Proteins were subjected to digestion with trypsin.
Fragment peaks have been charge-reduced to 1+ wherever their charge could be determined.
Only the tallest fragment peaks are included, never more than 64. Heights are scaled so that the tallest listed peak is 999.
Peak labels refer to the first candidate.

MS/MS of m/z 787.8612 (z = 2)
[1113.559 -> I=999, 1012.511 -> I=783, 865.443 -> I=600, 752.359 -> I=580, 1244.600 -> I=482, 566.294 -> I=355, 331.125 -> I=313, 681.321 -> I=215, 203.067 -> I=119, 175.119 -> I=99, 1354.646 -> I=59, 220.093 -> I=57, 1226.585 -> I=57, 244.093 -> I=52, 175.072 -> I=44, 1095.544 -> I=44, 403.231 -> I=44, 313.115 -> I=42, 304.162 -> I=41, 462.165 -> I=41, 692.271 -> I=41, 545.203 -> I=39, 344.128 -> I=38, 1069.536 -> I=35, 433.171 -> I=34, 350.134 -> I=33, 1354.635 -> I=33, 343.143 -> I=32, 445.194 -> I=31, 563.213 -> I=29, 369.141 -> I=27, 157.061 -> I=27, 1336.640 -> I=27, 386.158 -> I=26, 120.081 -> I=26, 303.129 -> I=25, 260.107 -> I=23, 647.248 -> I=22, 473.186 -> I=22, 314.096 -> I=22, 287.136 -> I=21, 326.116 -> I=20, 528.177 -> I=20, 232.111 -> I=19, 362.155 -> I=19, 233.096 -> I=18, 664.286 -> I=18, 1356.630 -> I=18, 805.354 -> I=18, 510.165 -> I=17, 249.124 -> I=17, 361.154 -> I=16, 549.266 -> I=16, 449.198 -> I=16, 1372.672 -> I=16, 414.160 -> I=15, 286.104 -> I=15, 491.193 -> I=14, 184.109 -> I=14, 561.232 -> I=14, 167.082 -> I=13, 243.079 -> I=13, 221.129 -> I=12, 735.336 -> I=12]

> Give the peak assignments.
m/z 1113.559: y(9)
m/z 1012.511: y(8)
m/z 865.443: y(7)
m/z 752.359: y(6)
m/z 1244.600: y(10)
m/z 566.294: y(4)
m/z 331.125: b(3)
m/z 681.321: y(5)
m/z 203.067: b(2)
m/z 175.119: y(1)
m/z 1354.646: y(11)-18
m/z 1226.585: y(10)-18
m/z 244.093: internal-DQ
m/z 175.072: a(2)
m/z 1095.544: y(9)-18
m/z 403.231: y(3)
m/z 313.115: b(3)-18
m/z 304.162: y(2)
m/z 462.165: b(4)
m/z 692.271: b(6)-18
m/z 545.203: b(5)-18
m/z 350.134: internal-ADY
m/z 343.143: internal-QMT-18
m/z 563.213: b(5)
m/z 120.081: immonium F
m/z 303.129: a(3)
m/z 260.107: internal-QM
m/z 314.096: b(3)-17
m/z 287.136: y(2)-17
m/z 232.111: internal-QM-28
m/z 233.096: internal-MT
m/z 805.354: b(7)-18
m/z 249.124: internal-TF
m/z 361.154: internal-QMT
m/z 549.266: y(4)-17
m/z 221.129: internal-TF-28
m/z 735.336: y(6)-17

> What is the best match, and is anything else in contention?
SDQMTFLADYVER [secure, 99%]